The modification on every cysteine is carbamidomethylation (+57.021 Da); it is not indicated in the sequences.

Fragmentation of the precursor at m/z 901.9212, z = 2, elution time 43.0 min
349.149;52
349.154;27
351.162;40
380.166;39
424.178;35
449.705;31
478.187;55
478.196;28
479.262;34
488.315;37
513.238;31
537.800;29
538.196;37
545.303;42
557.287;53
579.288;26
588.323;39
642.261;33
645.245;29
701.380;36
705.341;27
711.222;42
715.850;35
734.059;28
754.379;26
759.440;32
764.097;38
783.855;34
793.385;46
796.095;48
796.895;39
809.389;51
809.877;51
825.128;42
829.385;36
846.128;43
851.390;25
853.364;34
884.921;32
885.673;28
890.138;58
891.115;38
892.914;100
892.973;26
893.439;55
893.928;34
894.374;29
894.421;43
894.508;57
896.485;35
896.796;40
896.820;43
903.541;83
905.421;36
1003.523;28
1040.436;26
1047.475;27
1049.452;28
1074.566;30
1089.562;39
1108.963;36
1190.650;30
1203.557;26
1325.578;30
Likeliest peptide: QGPTESNSTFQFGFQK
Conf.: 90%
Mods: none
Chemical formula: C80H115N21O27
Intensity explained: 14%
Backbone bonds with an ion: 5 of 15
Source protein: Uncharacterized protein (NEF87_003829, A0ABY6HVL2)
Species: Candidatus Lokiarchaeum
Observed mass: 1801.828 Da
Order taken from the database: Q1-G2, P3-E5, N7-F10, Q11-F12, G13-K16
Fragment annotation: 479.262 y4 | 513.238 b5 | 754.379 y6 | 809.389 y14^2+ | 829.385 y15-17^2+ | 892.914 precursor-18^2+ | 1049.452 b10 | 1203.557 y10

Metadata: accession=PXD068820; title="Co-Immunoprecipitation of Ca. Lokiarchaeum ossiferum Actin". Sample: Candidatus Lokiarchaeum ossiferum. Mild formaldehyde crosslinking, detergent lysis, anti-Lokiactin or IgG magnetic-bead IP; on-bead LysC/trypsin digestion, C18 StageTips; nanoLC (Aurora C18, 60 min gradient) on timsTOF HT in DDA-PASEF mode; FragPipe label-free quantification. The sample: material: formaldehyde-crosslinked cell lysate; treatment: IgG beads (control); extract: immunoprecipitation, on-bead digest. Protease: trypsin. MS used: timsTOF HT.